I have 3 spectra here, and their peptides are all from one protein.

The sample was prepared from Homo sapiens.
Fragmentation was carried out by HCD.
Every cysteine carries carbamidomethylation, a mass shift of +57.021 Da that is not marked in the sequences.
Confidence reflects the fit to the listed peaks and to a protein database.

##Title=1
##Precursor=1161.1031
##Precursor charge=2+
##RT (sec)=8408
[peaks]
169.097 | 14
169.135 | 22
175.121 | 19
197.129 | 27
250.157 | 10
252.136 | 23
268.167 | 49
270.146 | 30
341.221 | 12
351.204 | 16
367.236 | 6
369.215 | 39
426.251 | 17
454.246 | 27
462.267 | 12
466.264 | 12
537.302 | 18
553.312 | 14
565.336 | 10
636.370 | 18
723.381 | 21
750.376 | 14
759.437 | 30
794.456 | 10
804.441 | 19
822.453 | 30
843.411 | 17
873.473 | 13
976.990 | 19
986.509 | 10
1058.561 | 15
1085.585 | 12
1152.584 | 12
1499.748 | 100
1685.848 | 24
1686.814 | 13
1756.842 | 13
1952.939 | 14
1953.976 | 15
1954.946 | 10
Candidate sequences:
* VPATPVAWPSQEGQNPSLSSIR, 99%
Identified fragments: 169.097 is int. PA; 169.135 is a2; 175.121 is y1; 197.129 is b2; 250.157 is b3-H2O; 252.136 is int. PAT-H2O; 268.167 is b3; 270.146 is int. PAT; 341.221 is a4; 351.204 is b4-H2O; 369.215 is b4; 454.246 is int. PVAW; 462.267 is y4; 466.264 is b5; 537.302 is int. PATPVA; 565.336 is b6; 636.370 is b7; 750.376 is y14++; 759.437 is y7; 794.456 is a8; 804.441 is b8-H2O; 822.453 is b8; 843.411 is y15++; 873.473 is y8; 976.990 is y18++; 1058.561 is y10; 1152.584 is precursor-NH3++; 1499.748 is y14; 1685.848 is y15; 1756.842 is y16

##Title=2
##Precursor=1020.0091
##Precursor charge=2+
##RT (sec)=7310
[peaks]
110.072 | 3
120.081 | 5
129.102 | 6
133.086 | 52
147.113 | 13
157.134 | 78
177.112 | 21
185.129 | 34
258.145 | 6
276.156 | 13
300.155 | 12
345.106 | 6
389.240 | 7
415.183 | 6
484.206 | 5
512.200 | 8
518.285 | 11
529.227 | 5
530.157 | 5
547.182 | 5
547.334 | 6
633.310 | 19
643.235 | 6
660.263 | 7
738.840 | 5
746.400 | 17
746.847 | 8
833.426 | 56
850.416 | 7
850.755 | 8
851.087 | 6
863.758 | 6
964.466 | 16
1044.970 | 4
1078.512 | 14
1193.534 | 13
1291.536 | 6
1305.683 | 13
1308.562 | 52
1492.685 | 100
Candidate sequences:
* YAIAKAIDDNMSLDEIEK, 99%
Identified fragments: 129.102 is y1-H2O; 147.113 is y1; 157.134 is int. AI-CO; 185.129 is int. AI; 258.145 is y2-H2O; 276.156 is y2; 300.155 is int. AID; 345.106 is int. DDN; 389.240 is y3; 415.183 is int. AIDD; 518.285 is y4; 633.310 is y5; 746.400 is y6; 746.847 is y13++; 833.426 is y7; 964.466 is y8; 1078.512 is y9; 1193.534 is y10; 1291.536 is y11-NH3; 1308.562 is y11; 1492.685 is y13

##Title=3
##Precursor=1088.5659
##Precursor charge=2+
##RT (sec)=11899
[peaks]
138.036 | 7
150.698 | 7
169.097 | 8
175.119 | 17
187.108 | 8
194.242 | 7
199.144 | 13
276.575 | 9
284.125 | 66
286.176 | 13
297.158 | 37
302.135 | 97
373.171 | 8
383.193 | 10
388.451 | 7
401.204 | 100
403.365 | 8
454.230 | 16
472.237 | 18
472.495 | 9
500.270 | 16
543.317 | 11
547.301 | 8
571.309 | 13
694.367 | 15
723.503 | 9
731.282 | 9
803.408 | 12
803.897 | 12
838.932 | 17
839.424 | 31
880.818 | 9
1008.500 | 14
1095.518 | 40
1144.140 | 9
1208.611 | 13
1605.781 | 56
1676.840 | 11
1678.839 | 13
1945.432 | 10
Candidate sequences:
* DSVVVAPAQTLSNAEFQMLR, 99%
Identified fragments: 169.097 is int. AP; 175.119 is y1; 187.108 is int. SV; 199.144 is int. VV; 284.125 is b3-H2O; 286.176 is int. SVV; 297.158 is int. PAQ; 302.135 is b3; 383.193 is b4-H2O; 401.204 is b4; 500.270 is b5; 543.317 is a6; 547.301 is y4; 571.309 is b6; 694.367 is y5; 803.408 is y14++; 838.932 is y15++; 1008.500 is y8; 1095.518 is y9; 1208.611 is y10; 1605.781 is y14; 1676.840 is y15

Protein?
Carbamoyl-phosphate synthase [ammonia], mitochondrial (CPS1, P31327).

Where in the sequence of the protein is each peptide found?
DSVVVAPAQTLSNAEFQMLR (662-681), YAIAKAIDDNMSLDEIEK (852-869), VPATPVAWPSQEGQNPSLSSIR (1403-1424).

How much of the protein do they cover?
60 of 1500 amino acid residues (4%).